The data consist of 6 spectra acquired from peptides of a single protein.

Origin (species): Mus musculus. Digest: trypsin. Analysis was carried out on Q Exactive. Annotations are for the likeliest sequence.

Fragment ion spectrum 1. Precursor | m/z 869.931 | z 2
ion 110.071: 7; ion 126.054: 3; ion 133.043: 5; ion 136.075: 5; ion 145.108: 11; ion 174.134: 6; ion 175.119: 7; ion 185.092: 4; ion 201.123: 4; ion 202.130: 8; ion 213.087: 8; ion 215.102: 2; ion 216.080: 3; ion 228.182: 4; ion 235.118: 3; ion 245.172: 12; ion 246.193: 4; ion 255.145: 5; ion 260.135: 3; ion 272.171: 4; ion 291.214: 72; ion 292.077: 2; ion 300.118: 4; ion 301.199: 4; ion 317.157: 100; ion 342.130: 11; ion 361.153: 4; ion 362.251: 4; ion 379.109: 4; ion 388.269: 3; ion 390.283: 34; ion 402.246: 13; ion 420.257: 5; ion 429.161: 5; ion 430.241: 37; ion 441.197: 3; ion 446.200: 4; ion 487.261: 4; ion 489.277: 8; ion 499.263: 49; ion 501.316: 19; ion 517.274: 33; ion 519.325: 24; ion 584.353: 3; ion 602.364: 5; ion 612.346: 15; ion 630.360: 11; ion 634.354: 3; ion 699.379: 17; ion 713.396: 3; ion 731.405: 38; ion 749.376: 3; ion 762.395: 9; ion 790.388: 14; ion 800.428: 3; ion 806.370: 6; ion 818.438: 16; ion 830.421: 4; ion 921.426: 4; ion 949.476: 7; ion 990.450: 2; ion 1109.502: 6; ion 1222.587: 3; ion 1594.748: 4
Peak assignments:
133.043 → Imm-C(cam)
145.108 → whole tag
174.134 → a1
185.092 → int SP
201.123 → int LS
202.130 → b1
213.087 → int PD
291.214 → y1
292.077 → int C[Carbamidomethyl]M
300.118 → int SPD
317.157 → b2
342.130 → int PDE
361.153 → int SLC[Carbamidomethyl]
379.109 → int C[Carbamidomethyl]MS
390.283 → y2
402.246 → a3
429.161 → int SPDE
430.241 → b3
441.197 → int PDEV
489.277 → a4
499.263 → b4-18
501.316 → y3-18
517.274 → b4
519.325 → y3
602.364 → a5
612.346 → b5-18
630.360 → b5
634.354 → y4
713.396 → y5-18
731.405 → y5
762.395 → a6
790.388 → b6
800.428 → y6-18
818.438 → y6
921.426 → b7
949.476 → y7
990.450 → b8-18
1109.502 → y8
1222.587 → y9
Candidates, best first:
1) [iTRAQ4plex]-GDLSLC[Carbamidomethyl]MSPDEVK[iTRAQ4plex] - 99%

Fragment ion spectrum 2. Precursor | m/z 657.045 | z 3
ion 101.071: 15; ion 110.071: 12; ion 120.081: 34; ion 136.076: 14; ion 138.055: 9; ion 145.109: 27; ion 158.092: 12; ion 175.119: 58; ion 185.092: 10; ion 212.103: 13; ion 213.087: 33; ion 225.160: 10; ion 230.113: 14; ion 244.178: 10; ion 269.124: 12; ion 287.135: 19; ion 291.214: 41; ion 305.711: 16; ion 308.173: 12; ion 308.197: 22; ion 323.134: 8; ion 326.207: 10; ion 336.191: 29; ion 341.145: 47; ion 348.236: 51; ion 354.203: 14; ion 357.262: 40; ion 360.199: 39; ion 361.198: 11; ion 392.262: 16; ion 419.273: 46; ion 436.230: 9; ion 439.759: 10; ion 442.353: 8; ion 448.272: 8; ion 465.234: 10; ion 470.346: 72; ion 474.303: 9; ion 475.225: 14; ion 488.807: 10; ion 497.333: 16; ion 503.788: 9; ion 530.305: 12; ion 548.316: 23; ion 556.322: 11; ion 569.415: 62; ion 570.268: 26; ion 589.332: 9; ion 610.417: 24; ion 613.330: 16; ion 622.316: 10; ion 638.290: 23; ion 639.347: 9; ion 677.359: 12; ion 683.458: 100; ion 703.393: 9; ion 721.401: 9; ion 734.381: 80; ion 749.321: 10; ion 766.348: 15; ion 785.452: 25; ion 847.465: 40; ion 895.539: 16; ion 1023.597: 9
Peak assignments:
101.071 → Imm-Q
145.109 → whole tag
185.092 → int PD-28
212.103 → int NP
213.087 → int PD
244.178 → b1
291.214 → y1
341.145 → int PDQ
348.236 → y2
357.262 → b2
419.273 → y3
442.353 → a3
470.346 → b3
530.305 → y4-18
548.316 → y4
569.415 → b4
677.359 → y5
683.458 → b5
734.381 → y6
847.465 → y7
895.539 → b7
1023.597 → b8
Candidates, best first:
1) [iTRAQ4plex]-VIIVNPDQVLGEEAGK[iTRAQ4plex] - 99%

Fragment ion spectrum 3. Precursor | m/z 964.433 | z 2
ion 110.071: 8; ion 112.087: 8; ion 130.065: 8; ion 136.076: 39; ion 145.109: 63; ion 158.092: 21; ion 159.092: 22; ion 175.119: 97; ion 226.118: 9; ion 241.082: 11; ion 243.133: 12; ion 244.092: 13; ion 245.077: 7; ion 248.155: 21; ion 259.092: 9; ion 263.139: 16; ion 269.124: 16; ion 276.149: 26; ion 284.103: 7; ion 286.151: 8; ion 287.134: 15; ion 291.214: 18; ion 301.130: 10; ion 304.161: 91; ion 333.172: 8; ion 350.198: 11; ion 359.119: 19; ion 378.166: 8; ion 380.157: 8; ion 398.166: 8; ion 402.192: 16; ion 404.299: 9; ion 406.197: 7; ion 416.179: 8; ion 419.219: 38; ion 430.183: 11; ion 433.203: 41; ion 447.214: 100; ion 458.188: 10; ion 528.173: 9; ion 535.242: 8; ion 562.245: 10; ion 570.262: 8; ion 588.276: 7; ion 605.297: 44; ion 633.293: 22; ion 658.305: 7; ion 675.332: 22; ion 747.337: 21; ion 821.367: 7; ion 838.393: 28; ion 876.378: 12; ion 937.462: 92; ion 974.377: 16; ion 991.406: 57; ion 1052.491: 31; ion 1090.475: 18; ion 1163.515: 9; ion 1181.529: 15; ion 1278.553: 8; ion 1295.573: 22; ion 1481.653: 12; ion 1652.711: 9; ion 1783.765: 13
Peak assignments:
112.087 → Imm-R-17
136.076 → Imm-Y
145.109 → whole tag
158.092 → y1-17
159.092 → Imm-W
175.119 → y1
241.082 → int EE-18
243.133 → int LE
244.092 → int NE
245.077 → int ED
248.155 → a1
259.092 → int EE
263.139 → int VY
276.149 → b1
286.151 → y2-18
287.134 → y2-17
301.130 → int NW
304.161 → y2
333.172 → b2
359.119 → int NED
378.166 → int DVY
406.197 → int YLE
416.179 → y3-17
419.219 → a3
430.183 → b3-17
433.203 → y3
447.214 → b3
458.188 → int NEDV
535.242 → int YLEE
562.245 → y4
605.297 → a4
633.293 → b4
658.305 → y5-17
675.332 → y5
747.337 → b5
821.367 → y6-17
838.393 → y6
876.378 → b6
937.462 → y7
974.377 → b7-17
991.406 → b7
1052.491 → y8
1090.475 → b8
1163.515 → y9-18
1181.529 → y9
1278.553 → y10-17
1295.573 → y10
1481.653 → y11
1652.711 → y13
Candidates, best first:
1) [iTRAQ4plex]-MGNWNEDVYLEEER - 99%

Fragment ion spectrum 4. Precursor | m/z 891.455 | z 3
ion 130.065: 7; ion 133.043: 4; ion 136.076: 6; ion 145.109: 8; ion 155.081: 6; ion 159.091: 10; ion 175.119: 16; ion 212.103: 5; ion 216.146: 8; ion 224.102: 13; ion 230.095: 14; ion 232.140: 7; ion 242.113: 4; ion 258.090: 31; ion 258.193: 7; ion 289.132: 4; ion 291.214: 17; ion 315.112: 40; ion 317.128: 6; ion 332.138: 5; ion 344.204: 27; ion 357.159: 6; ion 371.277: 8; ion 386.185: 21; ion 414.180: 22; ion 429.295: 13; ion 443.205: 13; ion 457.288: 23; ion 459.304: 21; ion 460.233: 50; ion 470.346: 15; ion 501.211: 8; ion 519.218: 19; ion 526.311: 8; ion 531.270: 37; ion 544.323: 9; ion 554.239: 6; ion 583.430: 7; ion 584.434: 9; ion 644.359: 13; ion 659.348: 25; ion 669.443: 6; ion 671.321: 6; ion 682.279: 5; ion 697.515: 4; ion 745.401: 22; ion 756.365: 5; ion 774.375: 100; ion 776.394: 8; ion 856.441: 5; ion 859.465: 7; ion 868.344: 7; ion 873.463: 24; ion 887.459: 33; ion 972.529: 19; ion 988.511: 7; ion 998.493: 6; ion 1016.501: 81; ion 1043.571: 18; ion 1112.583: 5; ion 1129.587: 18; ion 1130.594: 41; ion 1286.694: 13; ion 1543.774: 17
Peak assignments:
133.043 → Imm-C(cam)
145.109 → whole tag
175.119 → y1
216.146 → b1
230.095 → int PC[Carbamidomethyl]-28
232.140 → y2
258.090 → int PC[Carbamidomethyl]
315.112 → int PC[Carbamidomethyl]G
317.128 → int C[Carbamidomethyl]GV
344.204 → b2
357.159 → int APMG
414.180 → int PC[Carbamidomethyl]GV
429.295 → a3
443.205 → y4-17
457.288 → b3
460.233 → y4
501.211 → int PC[Carbamidomethyl]GVS
526.311 → b4-18
531.270 → y5
544.323 → b4
644.359 → y6
659.348 → b5
745.401 → y7
756.365 → b6-18
774.375 → b6
856.441 → y8-17
859.465 → a7
873.463 → y8
887.459 → b7
972.529 → y9
988.511 → a8
998.493 → b8-18
1016.501 → b8
1043.571 → y10
1112.583 → y11-18
1129.587 → b9
1130.594 → y11
1286.694 → y13
1543.774 → y15
Candidates, best first:
1) [iTRAQ4plex]-AQLSDDLEIPC[Carbamidomethyl]GVSAVQTIAPMGR - 99%

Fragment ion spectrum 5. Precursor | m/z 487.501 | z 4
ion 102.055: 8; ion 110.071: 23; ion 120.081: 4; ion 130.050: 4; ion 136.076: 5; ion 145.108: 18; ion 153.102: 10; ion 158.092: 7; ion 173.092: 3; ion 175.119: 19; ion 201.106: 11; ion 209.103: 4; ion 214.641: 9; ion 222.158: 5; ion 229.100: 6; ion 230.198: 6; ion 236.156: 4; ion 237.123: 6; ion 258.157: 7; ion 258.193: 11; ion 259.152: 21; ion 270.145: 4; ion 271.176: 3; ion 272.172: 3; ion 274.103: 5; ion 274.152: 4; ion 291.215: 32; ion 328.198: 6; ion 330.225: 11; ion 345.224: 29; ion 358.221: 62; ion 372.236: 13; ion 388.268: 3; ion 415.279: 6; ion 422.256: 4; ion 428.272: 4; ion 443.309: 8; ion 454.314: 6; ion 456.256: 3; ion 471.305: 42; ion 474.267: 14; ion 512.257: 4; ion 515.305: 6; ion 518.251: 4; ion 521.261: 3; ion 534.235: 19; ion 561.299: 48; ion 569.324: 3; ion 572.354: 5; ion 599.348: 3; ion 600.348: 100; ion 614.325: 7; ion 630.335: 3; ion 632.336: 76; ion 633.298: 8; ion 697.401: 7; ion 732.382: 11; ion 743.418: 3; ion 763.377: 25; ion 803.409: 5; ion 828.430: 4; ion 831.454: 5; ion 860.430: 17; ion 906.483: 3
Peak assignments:
102.055 → Imm-E
110.071 → Imm-H
136.076 → Imm-Y
145.108 → whole tag
214.641 → y2^2
258.157 → y3^2
274.152 → b1
291.215 → y1
428.272 → y2
512.257 → b8-18^2
515.305 → y3
521.261 → b8^2
534.235 → b3
630.335 → y4
633.298 → b4
743.418 → y5
803.409 → b6
828.430 → y13-18^2
906.483 → y6
Candidates, best first:
1) [iTRAQ4plex]-EMEVVAHTYLDSHK[iTRAQ4plex] - 99%

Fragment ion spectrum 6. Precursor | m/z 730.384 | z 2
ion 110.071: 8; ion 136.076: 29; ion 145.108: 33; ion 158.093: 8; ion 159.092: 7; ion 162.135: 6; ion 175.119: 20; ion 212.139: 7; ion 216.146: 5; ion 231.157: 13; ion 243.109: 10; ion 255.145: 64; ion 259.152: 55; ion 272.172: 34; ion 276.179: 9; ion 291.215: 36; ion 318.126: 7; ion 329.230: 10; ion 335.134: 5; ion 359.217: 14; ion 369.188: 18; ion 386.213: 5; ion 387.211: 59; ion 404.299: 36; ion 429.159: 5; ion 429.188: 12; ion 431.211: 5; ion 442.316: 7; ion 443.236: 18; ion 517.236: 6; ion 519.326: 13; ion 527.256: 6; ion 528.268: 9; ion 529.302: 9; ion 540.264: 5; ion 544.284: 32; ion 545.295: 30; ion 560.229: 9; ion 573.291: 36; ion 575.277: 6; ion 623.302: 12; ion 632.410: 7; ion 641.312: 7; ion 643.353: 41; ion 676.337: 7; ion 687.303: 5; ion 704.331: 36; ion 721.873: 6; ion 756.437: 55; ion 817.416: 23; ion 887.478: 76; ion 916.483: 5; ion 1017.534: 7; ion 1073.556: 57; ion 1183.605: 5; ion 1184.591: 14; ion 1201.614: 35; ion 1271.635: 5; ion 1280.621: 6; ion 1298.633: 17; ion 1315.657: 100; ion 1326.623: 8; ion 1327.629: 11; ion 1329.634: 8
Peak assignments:
145.108 → whole tag
158.093 → y1-17
159.092 → Imm-W
175.119 → y1
231.157 → a1
255.145 → y2-17
259.152 → b1
272.172 → y2
318.126 → int WM
359.217 → a2
369.188 → y3-17
386.213 → y3
387.211 → b2
431.211 → int WML
443.236 → y4
527.256 → y5-17
544.284 → y5
545.295 → a3
573.291 → b3
643.353 → y6
676.337 → a4
687.303 → b4-17
704.331 → b4
721.873 → prec-17^2
756.437 → y7
817.416 → b5
887.478 → y8
916.483 → b6
1017.534 → b7
1073.556 → y9
1183.605 → y10-18
1184.591 → y10-17
1201.614 → y10
Candidates, best first:
1) [iTRAQ4plex]-NQWMLVTGNPR - 99%

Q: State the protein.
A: Cilia- and flagella-associated protein 161 (Cfap161, Q6P8Y0).

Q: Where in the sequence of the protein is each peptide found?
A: MGNWNEDVYLEEER (12-25), VIIVNPDQVLGEEAGK (70-85), GDLSLCMSPDEVK (89-101), AQLSDDLEIPCGVSAVQTIAPMGR (102-125), EMEVVAHTYLDSHK (246-259), NQWMLVTGNPR (265-275).

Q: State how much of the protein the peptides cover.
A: 30% (92 of 303 residues).